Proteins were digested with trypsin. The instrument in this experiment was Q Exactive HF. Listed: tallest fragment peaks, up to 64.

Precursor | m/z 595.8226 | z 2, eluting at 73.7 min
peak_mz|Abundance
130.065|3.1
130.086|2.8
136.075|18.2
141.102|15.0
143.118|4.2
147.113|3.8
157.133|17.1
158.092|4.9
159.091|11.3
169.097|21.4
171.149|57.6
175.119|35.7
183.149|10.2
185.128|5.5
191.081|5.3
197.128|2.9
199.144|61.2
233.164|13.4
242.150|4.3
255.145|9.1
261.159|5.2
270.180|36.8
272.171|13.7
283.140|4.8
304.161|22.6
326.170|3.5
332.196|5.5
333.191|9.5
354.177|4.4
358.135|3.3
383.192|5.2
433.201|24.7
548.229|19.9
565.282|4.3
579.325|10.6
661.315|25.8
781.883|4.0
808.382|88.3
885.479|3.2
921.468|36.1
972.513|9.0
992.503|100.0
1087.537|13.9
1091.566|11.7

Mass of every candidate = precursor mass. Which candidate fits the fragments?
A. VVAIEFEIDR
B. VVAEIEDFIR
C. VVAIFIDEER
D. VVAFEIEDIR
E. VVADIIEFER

Answer: C
Per candidate, the matched b and y ions number 7 for A, 6 for B, 11 for C, 6 for D and 7 for E.

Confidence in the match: 99%
Assigned peaks: internal AI-CO 157.133, y(1)-NH3 158.092, a(2) 171.149, y(1) 175.119, internal AI 185.128, b(2) 199.144, internal IF-CO 233.164, internal IF 261.159, b(3) 270.180, y(2) 304.161, internal AIF 332.196, y(3) 433.201, y(4) 548.229, y(5) 661.315, y(6) 808.382, y(7) 921.468, y(8) 992.503, y(9) 1091.566